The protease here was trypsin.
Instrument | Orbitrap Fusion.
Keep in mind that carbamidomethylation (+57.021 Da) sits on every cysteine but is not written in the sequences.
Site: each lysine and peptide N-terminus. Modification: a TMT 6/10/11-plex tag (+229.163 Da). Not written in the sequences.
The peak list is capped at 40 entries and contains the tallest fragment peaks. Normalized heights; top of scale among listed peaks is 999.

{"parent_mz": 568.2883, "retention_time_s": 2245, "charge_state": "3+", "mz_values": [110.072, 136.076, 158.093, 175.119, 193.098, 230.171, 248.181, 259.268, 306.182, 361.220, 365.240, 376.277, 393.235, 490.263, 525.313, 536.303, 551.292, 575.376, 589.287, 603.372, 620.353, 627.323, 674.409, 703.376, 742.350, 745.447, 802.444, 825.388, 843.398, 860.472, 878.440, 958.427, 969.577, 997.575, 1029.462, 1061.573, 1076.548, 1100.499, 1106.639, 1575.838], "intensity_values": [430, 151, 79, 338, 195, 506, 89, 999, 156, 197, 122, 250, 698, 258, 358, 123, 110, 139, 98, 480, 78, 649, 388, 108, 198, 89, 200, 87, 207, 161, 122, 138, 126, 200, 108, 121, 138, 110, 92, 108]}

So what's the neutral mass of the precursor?
The neutral mass is 1701.843 Da, from (m/z − 1.00728) × 3.

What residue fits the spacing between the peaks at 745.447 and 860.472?
The gap amounts to 115.025; the matching residue is aspartate (D) at residue mass 115.027.

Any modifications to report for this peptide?
Yes, report deamidation on N8.

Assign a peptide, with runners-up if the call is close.
YPLAADTN[+0.9840]HEVSR - 0.99

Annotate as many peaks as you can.
110.072: immonium H, 136.076: immonium Y, 158.093: y1-NH3, 175.119: y1, 230.171: whole tag, 361.220: y3, 365.240: a1, 393.235: b1, 490.263: y4, 575.376: a3, 603.372: b3, 627.323: y5, 674.409: b4, 742.350: y6, 745.447: b5, 825.388: y7-H2O, 843.398: y7, 860.472: b6, 958.427: y8, 1029.462: y9, 1076.548: b8, 1100.499: y10

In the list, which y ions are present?
y1, y3, y4, y5, y6, y7, y8, y9 and y10.

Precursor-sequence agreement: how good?
That is an error of -5.5 ppm, since the calculated m/z is 568.2914.

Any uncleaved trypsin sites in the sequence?
Zero.

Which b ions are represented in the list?
b1, b3, b4, b5, b6 and b8.